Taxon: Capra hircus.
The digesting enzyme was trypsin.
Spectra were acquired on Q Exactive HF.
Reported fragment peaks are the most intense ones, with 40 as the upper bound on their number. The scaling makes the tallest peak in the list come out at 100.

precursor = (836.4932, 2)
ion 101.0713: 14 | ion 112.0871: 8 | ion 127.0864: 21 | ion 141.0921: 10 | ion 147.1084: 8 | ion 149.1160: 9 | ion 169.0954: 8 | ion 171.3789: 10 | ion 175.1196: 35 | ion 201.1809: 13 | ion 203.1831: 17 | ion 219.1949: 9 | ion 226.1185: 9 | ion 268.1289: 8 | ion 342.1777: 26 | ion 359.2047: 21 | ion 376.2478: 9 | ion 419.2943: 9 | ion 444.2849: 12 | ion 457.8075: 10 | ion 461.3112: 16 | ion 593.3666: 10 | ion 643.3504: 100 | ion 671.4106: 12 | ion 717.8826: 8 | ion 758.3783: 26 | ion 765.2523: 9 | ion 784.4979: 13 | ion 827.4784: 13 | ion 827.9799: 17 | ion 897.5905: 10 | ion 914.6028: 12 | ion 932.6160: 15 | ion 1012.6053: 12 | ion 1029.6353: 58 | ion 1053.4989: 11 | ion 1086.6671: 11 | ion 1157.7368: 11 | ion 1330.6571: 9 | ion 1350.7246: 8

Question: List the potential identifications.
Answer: [+304.2054]-RQVLLN[+0.9840]GVQPSR (0.99)

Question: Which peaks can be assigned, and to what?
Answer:
* 175.1196 = y1
* 359.2047 = y3
* 643.3504 = y6
* 758.3783 = y7
* 461.3112 = b1
* 914.6028 = b5
* 1029.6353 = b6
* 1086.6671 = b7
* 593.3666 = b8²⁺
* 342.1777 = y3-NH3
* 671.4106 = b3-NH3
* 784.4979 = b4-NH3
* 897.5905 = b5-NH3
* 1012.6053 = b6-NH3
* 827.4784 = prec-H2O²⁺
* 827.9799 = prec-NH3²⁺
* 226.1185 = int. QP
* 101.0713 = immonium Q
* 112.0871 = immonium R-NH3